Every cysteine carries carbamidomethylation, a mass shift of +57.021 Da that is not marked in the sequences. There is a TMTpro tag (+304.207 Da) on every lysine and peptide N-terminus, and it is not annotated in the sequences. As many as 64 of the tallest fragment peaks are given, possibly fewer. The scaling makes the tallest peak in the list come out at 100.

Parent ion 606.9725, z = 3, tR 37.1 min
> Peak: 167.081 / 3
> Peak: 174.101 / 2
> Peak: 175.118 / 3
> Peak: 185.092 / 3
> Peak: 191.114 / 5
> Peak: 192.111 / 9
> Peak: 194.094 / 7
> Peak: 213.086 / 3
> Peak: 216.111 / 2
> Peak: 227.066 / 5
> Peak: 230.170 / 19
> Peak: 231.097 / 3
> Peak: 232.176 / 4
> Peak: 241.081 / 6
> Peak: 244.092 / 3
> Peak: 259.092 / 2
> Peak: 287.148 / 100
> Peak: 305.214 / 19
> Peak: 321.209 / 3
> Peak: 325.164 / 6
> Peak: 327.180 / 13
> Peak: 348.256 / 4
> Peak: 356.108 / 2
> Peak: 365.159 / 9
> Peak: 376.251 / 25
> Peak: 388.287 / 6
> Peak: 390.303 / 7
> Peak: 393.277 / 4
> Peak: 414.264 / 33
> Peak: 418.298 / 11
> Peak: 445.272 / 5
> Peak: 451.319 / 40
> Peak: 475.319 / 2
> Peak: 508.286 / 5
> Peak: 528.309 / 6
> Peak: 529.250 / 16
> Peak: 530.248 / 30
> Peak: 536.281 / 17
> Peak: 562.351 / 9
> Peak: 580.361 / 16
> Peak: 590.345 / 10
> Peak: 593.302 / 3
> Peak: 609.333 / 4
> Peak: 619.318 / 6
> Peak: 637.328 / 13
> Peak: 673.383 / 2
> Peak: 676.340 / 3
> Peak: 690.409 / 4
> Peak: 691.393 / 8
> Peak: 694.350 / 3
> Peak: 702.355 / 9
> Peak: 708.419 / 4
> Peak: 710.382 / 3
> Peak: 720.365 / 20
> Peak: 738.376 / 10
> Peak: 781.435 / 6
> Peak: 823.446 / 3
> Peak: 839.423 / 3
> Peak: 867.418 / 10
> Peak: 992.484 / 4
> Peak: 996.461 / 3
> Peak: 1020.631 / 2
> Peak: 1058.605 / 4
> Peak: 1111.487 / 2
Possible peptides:
* ACTTEEDQEK - near certain, 99%
Modifications: only the fixed ones | Monoisotopic mass: 1817.8962 Da | Intensity explained: 38% | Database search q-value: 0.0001 | Precursor neutral mass: 1817.896 Da | Residues whose order the peaks leave open: none
Explained peaks:
whole tag	305.214
a1	348.256
b1	376.251
y1	451.319
a2	508.286
b2	536.281
y2-H2O	562.351
y2	580.361
a3	609.333
b3-H2O	619.318
b3	637.328
y3-H2O	690.409
y3-NH3	691.393
y3	708.419
a4	710.382
b4-H2O	720.365
b4	738.376
y4	823.446
a5	839.423
b5	867.418
b6	996.461
b7	1111.487

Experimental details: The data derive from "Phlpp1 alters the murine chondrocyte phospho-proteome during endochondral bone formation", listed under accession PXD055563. Sample: Mus musculus. Sample conditions: material: chondrocytes; extract: total protein (unenriched); fraction: 12. Digest: trypsin. The mass spectrometer was Orbitrap Fusion Lumos.